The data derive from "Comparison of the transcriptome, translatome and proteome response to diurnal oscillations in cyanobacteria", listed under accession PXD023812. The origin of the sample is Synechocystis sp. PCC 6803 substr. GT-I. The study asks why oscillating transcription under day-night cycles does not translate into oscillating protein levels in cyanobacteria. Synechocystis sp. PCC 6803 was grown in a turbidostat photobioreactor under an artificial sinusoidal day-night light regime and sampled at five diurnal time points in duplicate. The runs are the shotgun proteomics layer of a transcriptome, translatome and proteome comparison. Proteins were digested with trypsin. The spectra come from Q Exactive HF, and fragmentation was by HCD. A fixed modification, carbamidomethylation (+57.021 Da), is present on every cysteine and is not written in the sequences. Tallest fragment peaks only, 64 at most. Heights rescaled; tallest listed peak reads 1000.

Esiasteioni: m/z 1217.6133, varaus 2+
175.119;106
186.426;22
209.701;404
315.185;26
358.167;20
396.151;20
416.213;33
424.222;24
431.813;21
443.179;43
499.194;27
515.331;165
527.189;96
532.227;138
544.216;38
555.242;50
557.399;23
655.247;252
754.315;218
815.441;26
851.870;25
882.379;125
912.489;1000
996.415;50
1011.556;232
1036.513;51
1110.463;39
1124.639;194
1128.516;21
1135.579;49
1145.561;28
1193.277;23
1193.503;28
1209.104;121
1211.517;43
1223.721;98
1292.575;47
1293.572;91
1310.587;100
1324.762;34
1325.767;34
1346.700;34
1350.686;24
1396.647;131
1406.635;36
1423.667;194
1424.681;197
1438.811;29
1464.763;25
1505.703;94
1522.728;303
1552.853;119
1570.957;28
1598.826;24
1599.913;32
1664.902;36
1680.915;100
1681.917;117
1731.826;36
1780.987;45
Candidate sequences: {"(-17.03)-QYDHQVQNNTVIVPGGADAAVVR": 0.99}
Molecular formula: C105H164N32O35
Share of listed intensity explained: 75%
Bonds covered: 13 of 22
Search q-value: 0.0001
Protein: Phosphoribosylformylglycinamidine synthase subunit PurL (purL, P72644)
Protein's organism: Synechocystis sp.
Neutral mass: 2433.212 Da
Residues the ladder does not order: Q1-H4, G15-D18, A19-V22
What each peak is:
  175.119 y1
  499.194 a4
  515.331 y5
  527.189 b4
  544.216 YDHQ internal
  655.247 b5
  754.315 b6
  815.441 y9
  882.379 b7
  912.489 y10
  996.415 b8
  1011.556 y11
  1110.463 b9
  1124.639 y12
  1193.503 b10-H2O
  1209.104 parent-NH3^2
  1211.517 b10
  1223.721 y13
  1292.575 b11-H2O
  1293.572 b11-NH3
  1310.587 b11
  1324.762 y14
  1325.767 y14 isotope
  1406.635 b12-NH3
  1423.667 b12
  1424.681 b12 isotope
  1438.811 y15
  1505.703 b13-NH3
  1522.728 b13
  1552.853 y16
  1680.915 y17
  1681.917 y17 isotope